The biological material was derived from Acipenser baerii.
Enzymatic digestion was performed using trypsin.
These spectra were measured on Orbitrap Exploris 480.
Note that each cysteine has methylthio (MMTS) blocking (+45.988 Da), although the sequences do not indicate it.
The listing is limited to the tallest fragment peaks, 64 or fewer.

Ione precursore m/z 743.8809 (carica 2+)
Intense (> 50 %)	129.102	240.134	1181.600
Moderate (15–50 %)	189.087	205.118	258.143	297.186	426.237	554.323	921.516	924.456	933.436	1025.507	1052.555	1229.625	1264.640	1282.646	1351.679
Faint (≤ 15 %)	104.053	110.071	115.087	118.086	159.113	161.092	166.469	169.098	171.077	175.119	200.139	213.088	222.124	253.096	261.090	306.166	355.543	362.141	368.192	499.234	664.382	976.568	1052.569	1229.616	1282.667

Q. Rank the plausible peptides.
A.
- KEPAKPAGAAMETSV (99%)

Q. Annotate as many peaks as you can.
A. [(118.086, "y1"), (205.118, "y2"), (306.166, "y3"), (933.436, "y10"), (1229.616, "y13"), (258.143, "b2"), (426.237, "b4"), (921.516, "b10"), (1052.555, "b11"), (1181.600, "b12"), (1282.646, "b13"), (240.134, "b2-H2O"), (1264.640, "b13-H2O"), (1351.679, "b14-H2O"), (161.092, "TS-CO internal"), (169.098, "PA internal"), (171.077, "TS-H2O internal"), (189.087, "TS internal"), (200.139, "AK internal"), (261.090, "ME internal"), (362.141, "MET internal"), (368.192, "PAGAA internal"), (499.234, "PAGAAM internal"), (104.053, "M immonium")]

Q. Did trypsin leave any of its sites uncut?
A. Yes: after K1 (1 in all).

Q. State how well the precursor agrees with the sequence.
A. Expected m/z 743.8821; deviation -1.7 ppm.

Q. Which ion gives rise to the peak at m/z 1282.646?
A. m/z 1282.646, ion b13, the first 13 residues (KEPAKPAGAAMET), charge 1+.

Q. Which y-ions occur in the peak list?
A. y1, y2, y3, y10 and y13.